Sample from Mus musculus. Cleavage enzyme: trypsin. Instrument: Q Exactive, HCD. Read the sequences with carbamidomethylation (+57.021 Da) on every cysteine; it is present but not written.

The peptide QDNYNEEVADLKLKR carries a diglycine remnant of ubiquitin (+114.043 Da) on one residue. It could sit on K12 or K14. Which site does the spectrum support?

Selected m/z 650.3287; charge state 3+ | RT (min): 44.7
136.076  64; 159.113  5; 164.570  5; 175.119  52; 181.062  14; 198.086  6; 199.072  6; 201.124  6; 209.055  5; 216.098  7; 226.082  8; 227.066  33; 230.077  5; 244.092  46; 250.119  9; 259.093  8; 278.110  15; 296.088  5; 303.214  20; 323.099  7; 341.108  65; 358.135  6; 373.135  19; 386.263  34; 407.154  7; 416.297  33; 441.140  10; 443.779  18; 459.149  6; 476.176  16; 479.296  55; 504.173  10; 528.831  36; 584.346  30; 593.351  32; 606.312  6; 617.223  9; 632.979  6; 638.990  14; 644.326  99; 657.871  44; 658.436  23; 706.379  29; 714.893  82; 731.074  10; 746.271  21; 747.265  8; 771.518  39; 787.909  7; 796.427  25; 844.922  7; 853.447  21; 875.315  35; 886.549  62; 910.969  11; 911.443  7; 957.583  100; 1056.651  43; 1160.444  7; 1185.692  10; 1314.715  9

The modification sits at K12, so the peptide is QDNYNEEVADLK[GG]LKR. Evidence: y(2) at 303.214 and y(3) at 416.297. Fits K12. Does not fit K14.

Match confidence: almost certain
Peak labels: y(7) at 957.583 | parent-H2O+++ at 644.326 | y(11)++ at 714.893 | b(3)-NH3 at 341.108 | immonium Y at 136.076 | y(6) at 886.549 | y(7)++ at 479.296 | y(1) at 175.119 | b(2) at 244.092 | y(10)++ at 657.871 | y(8) at 1056.651 | y(5) at 771.518 | y(8)++ at 528.831 | b(7)-H2O at 875.315 | y(5)++ at 386.263 | y(3) at 416.297 | b(2)-NH3 at 227.066 | y(9)++ at 593.351 | y(9)-H2O++ at 584.346 | y(11)-NH3++ at 706.379 | y(12)++ at 796.427 | y(4) at 658.436 | b(6)-H2O at 746.271 | y(13)++ at 853.447 | y(2) at 303.214 | int NEE at 373.135 | y(6)++ at 443.779 | y(14)++ at 910.969 | b(4)-NH3 at 504.173 | y(9) at 1185.692 | b(2)-H2O at 226.082 | b(6)-NH3 at 747.265 | int EE at 259.093 | int YNE at 407.154 | y(12)-NH3++ at 787.909 | b(10)-H2O at 1160.444 | a(2) at 216.098 | b(3) at 358.135 | int DN at 230.077